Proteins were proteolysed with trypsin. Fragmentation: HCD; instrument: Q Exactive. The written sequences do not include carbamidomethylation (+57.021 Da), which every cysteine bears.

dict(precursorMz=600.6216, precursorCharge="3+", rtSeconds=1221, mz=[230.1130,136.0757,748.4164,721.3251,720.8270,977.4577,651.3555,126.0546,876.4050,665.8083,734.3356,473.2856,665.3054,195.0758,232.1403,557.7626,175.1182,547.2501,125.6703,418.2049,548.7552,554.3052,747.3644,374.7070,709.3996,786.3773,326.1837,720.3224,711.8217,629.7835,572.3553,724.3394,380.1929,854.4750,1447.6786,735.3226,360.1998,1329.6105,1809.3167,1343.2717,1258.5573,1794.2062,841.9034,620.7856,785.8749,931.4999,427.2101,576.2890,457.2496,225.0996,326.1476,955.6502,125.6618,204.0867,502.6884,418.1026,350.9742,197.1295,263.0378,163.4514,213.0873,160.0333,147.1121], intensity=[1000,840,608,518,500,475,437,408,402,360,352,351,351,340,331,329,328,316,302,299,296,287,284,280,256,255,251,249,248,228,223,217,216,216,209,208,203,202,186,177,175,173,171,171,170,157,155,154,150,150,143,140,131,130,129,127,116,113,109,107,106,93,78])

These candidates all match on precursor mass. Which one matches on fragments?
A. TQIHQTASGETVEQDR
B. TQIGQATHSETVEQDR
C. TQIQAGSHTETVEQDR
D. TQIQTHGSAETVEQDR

C, peptide TQIQAGSHTETVEQDR. Totals of matched b and y ions: 7 for A, 7 for B, 13 for C and 10 for D.

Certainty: almost certain
Peak identities: 175.1182: y1, 418.2049: y3, 547.2501: y4, 747.3644: y6, 876.4050: y7, 977.4577: y8, 557.7626: y9 2+, 1258.5573: y11, 629.7835: y11 2+, 1329.6105: y12, 665.3054: y12 2+, 785.8749: y14 2+, 230.1130: b2, 548.7552: y9-H2O 2+, 620.7856: y11-H2O 2+, 720.3224: y13-H2O 2+, 720.8270: y13-NH3 2+, 213.0873: b2-NH3, 326.1476: internal SHT, 665.8083: y12 2+ M+1, 721.3251: y13-NH3 2+ M+1, 786.3773: y14 2+ M+1